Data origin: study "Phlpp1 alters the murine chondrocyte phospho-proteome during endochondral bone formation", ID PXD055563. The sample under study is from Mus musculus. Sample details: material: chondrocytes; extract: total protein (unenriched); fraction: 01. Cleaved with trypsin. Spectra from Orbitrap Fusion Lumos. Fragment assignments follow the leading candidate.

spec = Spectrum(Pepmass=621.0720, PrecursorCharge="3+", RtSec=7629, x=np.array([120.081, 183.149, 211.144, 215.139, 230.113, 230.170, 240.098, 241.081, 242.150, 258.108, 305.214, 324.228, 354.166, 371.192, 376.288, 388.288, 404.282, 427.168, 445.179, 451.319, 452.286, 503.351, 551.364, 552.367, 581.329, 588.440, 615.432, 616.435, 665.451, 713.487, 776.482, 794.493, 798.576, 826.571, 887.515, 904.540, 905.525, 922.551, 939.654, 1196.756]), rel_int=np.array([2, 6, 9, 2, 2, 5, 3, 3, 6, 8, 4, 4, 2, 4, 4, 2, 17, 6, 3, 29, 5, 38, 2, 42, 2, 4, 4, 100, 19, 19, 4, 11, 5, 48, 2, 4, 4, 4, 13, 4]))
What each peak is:
y1: 451.319
y2: 552.367
y3: 665.451
y4: 794.493
y5: 922.551
b1: 404.282
b2: 503.351
b3: 616.435
b4: 713.487
b5: 826.571
b6: 939.654
b8: 1196.756
y3-H2O++: 324.228
y4-H2O: 776.482
y5-H2O: 904.540
y5-NH3: 905.525
a1: 376.288
a3: 588.440
a5: 798.576
int. IP-CO: 183.149
int. IP: 211.144
int. LT: 215.139
int. QE-CO: 230.113
int. QE-H2O: 240.098
int. LQ: 242.150
int. QE: 258.108
int. LQE: 371.192
int. PLLQ: 452.286
int. PLLQE: 581.329
tag ion: 305.214
Proposed sequence: [TMTpro]-VVIPLLQELTK[TMTpro] [very strong, 99%]
Elemental formula: C75[13C]14H155N15[15N]4O22; Theoretical neutral mass: 1860.1945 Da; Precursor mass error: -0.2 ppm; Explained intensity: 93%; Cleavages seen: 10 of 10; From protein: WD repeat-containing protein 43 (Wdr43, Q6ZQL4); Observed mass: 1860.194 Da; Residues the ladder does not order: none